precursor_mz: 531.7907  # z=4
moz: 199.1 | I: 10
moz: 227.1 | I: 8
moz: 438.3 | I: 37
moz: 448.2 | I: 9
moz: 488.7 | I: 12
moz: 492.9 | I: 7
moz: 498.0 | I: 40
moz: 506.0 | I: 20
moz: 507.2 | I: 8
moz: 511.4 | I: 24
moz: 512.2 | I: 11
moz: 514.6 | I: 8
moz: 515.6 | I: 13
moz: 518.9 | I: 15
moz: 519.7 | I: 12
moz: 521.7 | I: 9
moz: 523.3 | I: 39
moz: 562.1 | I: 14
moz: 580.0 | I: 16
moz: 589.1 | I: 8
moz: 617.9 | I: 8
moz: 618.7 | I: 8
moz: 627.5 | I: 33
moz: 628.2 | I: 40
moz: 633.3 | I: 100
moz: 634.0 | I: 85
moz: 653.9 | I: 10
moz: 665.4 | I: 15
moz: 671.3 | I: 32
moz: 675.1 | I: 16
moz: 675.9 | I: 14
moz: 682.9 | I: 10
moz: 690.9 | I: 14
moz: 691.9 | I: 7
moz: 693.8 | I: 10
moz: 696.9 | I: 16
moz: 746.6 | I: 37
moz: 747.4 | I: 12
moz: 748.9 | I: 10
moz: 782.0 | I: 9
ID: LLNRMFDRIFGQANTSLK
ID confidence: 99%
Modifications: none; Chemical formula: C94H154N28O26S; Theoretical neutral mass: 2123.1310 Da; Explained intensity: 44%; Observed mass: 2123.134 Da; Stretches of unproven order: N3-M5, R8-F10, G11-Q12, T15-K18
Explained peaks: 199.1: a2, 227.1: b2, 448.2: y4, 498.0: b12^3+, 521.7: b13^3+, 562.1: y5, 617.9: y11^2+, 628.2: b5, 633.3: y6, 653.9: b10^2+, 671.3: y17^3+, 675.1: y12^2+, 746.6: b12^2+, 748.9: y13^2+, 782.0: b13^2+

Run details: Digested with trypsin. The spectra were recorded with CID fragmentation. Fragment tolerance: 0.5 m/z.